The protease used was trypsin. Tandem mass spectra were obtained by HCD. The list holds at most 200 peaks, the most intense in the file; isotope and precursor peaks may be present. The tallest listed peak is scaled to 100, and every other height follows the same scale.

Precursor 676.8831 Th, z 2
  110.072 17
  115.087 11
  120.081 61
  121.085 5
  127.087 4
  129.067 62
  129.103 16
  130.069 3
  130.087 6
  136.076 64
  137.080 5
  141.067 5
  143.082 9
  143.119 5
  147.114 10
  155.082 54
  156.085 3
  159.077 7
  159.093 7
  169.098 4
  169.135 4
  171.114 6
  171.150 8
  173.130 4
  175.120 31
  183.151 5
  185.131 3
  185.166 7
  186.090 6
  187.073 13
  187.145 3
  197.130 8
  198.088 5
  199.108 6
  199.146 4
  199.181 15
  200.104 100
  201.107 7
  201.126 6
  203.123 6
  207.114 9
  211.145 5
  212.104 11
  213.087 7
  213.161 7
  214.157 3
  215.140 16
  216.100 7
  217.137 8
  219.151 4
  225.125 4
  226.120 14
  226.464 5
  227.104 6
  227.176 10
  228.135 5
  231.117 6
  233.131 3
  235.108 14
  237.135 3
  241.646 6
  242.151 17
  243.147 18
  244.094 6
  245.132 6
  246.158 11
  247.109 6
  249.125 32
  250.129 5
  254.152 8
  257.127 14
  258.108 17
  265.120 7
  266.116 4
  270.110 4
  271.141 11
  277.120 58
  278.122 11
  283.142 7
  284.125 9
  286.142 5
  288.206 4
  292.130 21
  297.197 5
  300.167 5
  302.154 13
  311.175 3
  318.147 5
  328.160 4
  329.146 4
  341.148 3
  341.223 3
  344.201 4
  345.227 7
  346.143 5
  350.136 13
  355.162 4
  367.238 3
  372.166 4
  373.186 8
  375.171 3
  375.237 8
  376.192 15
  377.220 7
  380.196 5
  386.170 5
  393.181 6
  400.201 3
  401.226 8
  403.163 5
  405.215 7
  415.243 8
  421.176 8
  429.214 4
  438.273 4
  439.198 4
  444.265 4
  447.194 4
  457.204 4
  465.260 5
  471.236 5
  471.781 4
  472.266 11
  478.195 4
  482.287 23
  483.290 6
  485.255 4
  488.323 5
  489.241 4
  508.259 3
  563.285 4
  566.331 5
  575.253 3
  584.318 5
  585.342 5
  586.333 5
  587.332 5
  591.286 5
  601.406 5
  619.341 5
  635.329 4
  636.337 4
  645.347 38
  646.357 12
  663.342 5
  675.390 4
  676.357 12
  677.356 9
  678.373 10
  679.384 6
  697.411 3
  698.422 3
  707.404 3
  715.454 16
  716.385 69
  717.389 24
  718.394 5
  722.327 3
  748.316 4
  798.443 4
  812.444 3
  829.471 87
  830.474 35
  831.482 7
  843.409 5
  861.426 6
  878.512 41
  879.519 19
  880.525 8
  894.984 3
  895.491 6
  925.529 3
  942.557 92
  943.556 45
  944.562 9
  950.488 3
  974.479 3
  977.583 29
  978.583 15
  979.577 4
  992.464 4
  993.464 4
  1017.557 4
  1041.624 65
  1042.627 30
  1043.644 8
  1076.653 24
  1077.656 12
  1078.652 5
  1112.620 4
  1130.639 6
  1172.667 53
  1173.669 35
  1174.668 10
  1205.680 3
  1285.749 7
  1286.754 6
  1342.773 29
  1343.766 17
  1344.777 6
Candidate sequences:
1. FEVVYNLLSIR - 0.99
Explained intensity: 20%
Backbone bonds with an ion: 9 of 10
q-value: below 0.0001
Measured neutral mass: 1351.752 Da
Order not fixed by the main ion series: F1-E2
Peak labels: 175.12 y1 +R, 288.21 y2 +I, 375.24 y3 +S, 488.32 y4 +L, 601.41 y5 +L, 715.45 y6 +N, 878.51 y7 +Y, 977.58 y8 +V, 1076.65 y9 +V, 277.12 b2 +FE, 376.19 b3 +V, 249.13 a2, 341.22 internal NLL, 120.08 imm. F, 136.08 imm. Y, 121.09 imm. F 13C, 137.08 imm. Y 13C, 250.13 a2 13C, 278.12 b2 13C, 879.52 y7 13C, 880.53 y7 13C2, 978.58 y8 13C, 1077.66 y9 13C, 1078.65 y9 13C2